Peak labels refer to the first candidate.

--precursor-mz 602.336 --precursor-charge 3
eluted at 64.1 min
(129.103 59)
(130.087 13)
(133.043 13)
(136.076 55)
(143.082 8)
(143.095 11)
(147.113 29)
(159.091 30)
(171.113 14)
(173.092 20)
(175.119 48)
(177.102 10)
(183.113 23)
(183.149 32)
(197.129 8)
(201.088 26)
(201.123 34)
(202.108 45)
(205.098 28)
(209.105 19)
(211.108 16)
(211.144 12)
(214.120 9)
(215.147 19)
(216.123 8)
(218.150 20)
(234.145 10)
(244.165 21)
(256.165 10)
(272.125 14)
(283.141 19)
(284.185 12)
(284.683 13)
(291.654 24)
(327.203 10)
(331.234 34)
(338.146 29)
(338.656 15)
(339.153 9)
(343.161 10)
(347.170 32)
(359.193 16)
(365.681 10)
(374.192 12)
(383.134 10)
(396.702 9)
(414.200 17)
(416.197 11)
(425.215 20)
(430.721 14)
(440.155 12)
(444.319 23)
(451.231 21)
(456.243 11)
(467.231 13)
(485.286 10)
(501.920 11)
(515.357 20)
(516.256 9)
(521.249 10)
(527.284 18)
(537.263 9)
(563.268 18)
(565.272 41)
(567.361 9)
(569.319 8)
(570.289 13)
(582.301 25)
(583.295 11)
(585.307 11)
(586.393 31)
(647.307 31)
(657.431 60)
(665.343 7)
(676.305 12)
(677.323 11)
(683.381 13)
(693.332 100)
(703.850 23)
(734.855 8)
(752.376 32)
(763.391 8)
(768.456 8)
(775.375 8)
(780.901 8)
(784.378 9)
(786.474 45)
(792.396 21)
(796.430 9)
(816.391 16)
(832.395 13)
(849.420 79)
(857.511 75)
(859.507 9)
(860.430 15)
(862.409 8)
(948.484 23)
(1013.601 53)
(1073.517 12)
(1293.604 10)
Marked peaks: b6+ (693.332); b8+ (849.420); y9+ (857.511); y7+ (657.431); y1-H2O+ (129.103); y11+ (1013.601); y8+ (786.474); b5+ (565.272); y3+ (331.234); y2-NH3+ (201.123); b6++ (347.170); y6+ (586.393); b3+ (338.146); y1+ (147.113); internal-AE (201.088); y4+ (444.319); b9+ (948.484); b7+ (792.396); b4+ (451.231); y2+ (218.150); internal-AE-CO (173.092); y5+ (515.357); b8++ (425.215); b2+ (209.105); b5++ (283.141); b6-NH3++ (338.656); internal-VA (171.113); internal-AEA (272.125); b8-NH3+ (832.395); y1-NH3+ (130.087); b6-NH3+ (676.305); internal-AEAA (343.161); internal-VGV (256.165); internal-VGVA (327.203); b7++ (396.702); internal-AAA (214.120); b7-NH3+ (775.375); internal-AA (143.082); y8-H2O+ (768.456)
Best candidate: AHEINQVGVAEAAAILAK (prob. 99%)
Modifications: none
Calculated mass: 1803.9843 Da
Intensity explained: 53%
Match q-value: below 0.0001
Protein's organism: Ectocarpus siliculosus
Neutral mass: 1803.986 Da
Residues the ladder does not order: A1-H2

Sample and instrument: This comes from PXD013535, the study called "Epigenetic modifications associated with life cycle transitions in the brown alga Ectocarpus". Sampled organism(s): Ectocarpus siliculosus. The enzyme used for digestion was trypsin. Acquired on Q Exactive HF-X with HCD.